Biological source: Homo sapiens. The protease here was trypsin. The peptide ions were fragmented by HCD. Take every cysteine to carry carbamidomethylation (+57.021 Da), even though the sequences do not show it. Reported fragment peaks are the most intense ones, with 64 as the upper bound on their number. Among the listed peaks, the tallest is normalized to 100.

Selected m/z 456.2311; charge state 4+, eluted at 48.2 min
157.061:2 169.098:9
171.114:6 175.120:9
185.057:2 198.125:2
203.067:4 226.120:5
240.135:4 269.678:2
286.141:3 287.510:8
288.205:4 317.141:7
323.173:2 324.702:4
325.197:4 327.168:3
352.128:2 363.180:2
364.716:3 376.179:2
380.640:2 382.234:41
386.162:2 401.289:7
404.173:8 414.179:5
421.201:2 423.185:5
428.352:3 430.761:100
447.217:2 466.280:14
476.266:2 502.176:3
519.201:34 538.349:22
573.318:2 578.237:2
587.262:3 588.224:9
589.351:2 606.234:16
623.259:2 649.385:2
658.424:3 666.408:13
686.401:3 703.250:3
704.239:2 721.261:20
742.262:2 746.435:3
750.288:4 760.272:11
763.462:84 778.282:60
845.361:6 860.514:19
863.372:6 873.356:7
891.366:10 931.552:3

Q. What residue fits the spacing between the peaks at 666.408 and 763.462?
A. A gap of 97.054 fits proline (P), residue mass 97.053.

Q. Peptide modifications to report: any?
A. Negative.

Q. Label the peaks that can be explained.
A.
175.12: y1 +R
288.21: y2 +I
401.29: y3 +L
538.35: y4 +H
269.68: y4^2
666.41: y5 +Q
763.46: y6 +P
382.23: y6^2
860.51: y7 +P
430.76: y7^2
287.51: y7^3
931.55: y8 +A
466.28: y8^2
317.14: b2 +RC
404.17: b3 +S
519.20: b4 +D
606.23: b5 +S
721.26: b6 +D
778.28: b7 +G
891.37: b8 +L
649.39: y5-NH3
325.20: y5-NH3^2
746.44: y6-NH3
386.16: b3-H2O
502.18: b4-NH3
588.22: b5-H2O
703.25: b6-H2O
704.24: b6-NH3
352.13: b6-H2O^2
760.27: b7-H2O
380.64: b7-H2O^2
873.36: b8-H2O
376.18: a3
578.24: a5
750.29: a7
863.37: a8
169.10: AP internal
171.11: GL internal
185.06: SD-H2O internal
198.13: PQ-CO internal
203.07: SD internal
226.12: PQ internal
286.14: DGL internal
323.17: PPQ internal
363.18: PQH internal
476.27: PQHL internal
573.32: PPQHL internal
589.35: PQHLI internal
686.40: PPQHLI internal

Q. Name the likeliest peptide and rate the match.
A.
  RCSDSDGLAPPQHLIR (prob. 99%)

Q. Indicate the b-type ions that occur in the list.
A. b2, b3, b4, b5, b6, b7 and b8.

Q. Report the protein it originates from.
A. Cellular tumor antigen p53 (TP53, P04637), residues 181 to 196.